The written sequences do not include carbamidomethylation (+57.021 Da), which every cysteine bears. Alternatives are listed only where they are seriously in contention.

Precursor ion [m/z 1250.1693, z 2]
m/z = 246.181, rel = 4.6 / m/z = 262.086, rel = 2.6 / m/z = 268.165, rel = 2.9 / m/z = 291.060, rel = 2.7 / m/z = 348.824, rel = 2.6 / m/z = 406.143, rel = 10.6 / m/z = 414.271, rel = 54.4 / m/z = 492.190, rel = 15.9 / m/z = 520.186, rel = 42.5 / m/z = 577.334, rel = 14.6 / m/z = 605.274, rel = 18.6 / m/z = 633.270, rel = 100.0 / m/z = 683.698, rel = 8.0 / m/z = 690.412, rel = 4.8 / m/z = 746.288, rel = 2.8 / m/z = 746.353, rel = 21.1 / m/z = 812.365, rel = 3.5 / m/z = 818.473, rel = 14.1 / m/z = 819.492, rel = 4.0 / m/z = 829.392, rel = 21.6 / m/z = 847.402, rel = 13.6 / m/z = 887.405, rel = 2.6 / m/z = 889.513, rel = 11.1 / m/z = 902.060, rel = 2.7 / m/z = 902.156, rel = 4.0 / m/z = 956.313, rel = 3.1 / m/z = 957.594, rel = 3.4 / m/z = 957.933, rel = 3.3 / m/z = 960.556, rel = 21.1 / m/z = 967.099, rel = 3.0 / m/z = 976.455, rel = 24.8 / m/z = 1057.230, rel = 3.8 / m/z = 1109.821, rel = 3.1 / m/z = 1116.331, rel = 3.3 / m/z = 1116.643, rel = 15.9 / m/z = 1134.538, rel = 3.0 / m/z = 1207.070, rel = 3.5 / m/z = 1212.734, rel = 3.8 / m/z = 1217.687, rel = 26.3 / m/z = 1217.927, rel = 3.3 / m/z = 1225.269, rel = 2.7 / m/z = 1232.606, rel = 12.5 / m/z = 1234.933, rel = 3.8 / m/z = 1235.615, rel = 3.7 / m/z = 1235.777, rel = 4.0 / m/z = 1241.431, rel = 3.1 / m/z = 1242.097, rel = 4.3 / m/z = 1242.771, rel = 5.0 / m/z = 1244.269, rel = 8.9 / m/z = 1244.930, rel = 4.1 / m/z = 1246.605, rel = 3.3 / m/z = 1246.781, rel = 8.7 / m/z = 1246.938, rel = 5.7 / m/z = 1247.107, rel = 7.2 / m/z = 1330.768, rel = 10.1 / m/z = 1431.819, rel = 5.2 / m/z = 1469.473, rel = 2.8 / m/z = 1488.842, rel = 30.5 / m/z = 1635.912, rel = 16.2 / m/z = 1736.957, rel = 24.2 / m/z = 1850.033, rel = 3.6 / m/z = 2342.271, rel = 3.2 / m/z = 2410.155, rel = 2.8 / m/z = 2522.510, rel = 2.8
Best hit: QFM[+15.9949]NLLTFGTITGVAAGALYPAVK
P(correct): 99%
Modifications: oxidation on M3
Elemental formula: C116H183N27O32S
Theoretical neutral mass: 2498.3243 Da
Precursor error: -0.1 ppm
Share of listed intensity explained: 65%
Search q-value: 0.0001
Protein match: Cytochrome b6-f complex iron-sulfur subunit 2 (petC2, P26290)
Residues whose order the peaks leave open: Q1-L5, G13-V14, G17-A18, P21-A22, V23-K24
Peaks accounted for: 246.181 = y_2; 262.086 = int. M[+15.9949]N; 268.165 = int. PAV; 406.143 = b_3-NH3; 414.271 = y_4; 520.186 = b_4-NH3; 577.334 = y_5; 633.270 = b_5-NH3; 690.412 = y_6; 746.353 = b_6-NH3; 818.473 = y_8; 847.402 = b_7-NH3; 889.513 = y_9; 960.556 = y_10; 1116.643 = y_12; 1217.687 = y_13; 1330.768 = y_14; 1431.819 = y_15; 1488.842 = y_16; 1635.912 = y_17; 1736.957 = y_18; 1850.033 = y_19

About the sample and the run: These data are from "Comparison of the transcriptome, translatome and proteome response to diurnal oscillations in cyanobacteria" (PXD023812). The biological source of the sample is Synechocystis sp. PCC 6803 substr. GT-I. The enzyme used for digestion was trypsin. The instrument in this experiment was Q Exactive HF; ions were fragmented by HCD.